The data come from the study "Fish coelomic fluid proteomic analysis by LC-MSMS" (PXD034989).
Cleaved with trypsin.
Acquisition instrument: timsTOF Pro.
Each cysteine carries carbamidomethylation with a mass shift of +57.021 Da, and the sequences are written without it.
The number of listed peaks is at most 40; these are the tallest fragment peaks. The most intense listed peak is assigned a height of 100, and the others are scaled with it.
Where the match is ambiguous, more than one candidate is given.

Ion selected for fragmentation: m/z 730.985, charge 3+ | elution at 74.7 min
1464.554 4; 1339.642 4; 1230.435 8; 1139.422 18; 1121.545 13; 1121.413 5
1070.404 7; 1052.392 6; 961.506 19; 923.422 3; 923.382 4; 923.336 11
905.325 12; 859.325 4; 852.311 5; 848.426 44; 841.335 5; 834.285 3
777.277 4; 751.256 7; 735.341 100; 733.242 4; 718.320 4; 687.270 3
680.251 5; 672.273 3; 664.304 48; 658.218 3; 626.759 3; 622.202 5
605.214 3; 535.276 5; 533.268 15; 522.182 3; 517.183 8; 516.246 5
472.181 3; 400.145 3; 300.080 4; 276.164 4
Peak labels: y2 at 276.164; y4 at 533.268; y5 at 664.304; y6 at 735.341; y7 at 848.426; y8 at 961.506; y9 at 1121.545; y11 at 1339.642; b6 at 517.183; b8 at 751.256; b10 at 923.336; b11 at 1070.404; b12 at 1230.435; y6-NH3 at 718.320; b8-H2O at 733.242; b9-H2O at 834.285; b10-H2O at 905.325; b11-H2O at 1052.392
Interpretation: GADSDASM[Oxidation]TAFCLIAMQETR
P(correct): 99%
Other possibilities: none found
Modified residues: oxidation on M8 | Theoretical neutral mass: 2189.9391 Da | Explained intensity: 76% | Backbone bonds with an ion: 11 of 19 | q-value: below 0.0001 | Measured neutral mass: 2189.933 Da | Stretches of unproven order: G1-A6, S7-M8, Q17-E18, T19-R20